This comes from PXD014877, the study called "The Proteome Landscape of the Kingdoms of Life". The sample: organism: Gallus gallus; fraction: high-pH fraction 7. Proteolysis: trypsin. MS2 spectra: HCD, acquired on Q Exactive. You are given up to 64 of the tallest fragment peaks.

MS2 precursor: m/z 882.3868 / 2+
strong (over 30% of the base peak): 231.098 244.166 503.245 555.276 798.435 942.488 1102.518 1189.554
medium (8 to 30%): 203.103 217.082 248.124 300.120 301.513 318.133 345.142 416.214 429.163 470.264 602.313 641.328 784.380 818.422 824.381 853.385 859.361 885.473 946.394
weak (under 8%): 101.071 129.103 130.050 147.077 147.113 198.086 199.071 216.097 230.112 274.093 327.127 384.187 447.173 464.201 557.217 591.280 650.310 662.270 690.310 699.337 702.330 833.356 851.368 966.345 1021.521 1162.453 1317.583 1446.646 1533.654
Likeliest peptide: TESEQSC(cam)GSPVVSGDPK, strong
Formula: C70H114N20O31S
Calculated mass: 1762.7680 Da
Precursor mass error: -5.0 ppm
Matched intensity: 74%
Measured neutral mass: 1762.759 Da
Residues the ladder does not order: T1-E2, P10-V11, G14-D15
What each peak is: 244.166 is y2, 798.435 is y8, 1189.554 is y12, 503.245 is y5, 231.098 is b2, 942.488 is y10, 1102.518 is y11, 555.276 is internal PVVSGD, 602.313 is y6, 203.103 is a2, 345.142 is internal SEQ, 217.082 is internal ES, 318.133 is b3, 416.214 is y4, 429.163 is b4-H2O, 300.120 is b3-H2O, 885.473 is y9, 147.113 is y1, 216.097 is internal QS, 447.173 is b4, 557.217 is b5-H2O, 101.071 is imm. Q, 966.345 is b9, 199.071 is internal ES-H2O, 662.270 is b6, 1162.453 is b11, 650.310 is y13-H2O^2, 129.103 is y1-H2O, 1446.646 is y14, 198.086 is internal QS-H2O, 327.127 is internal SEQ-H2O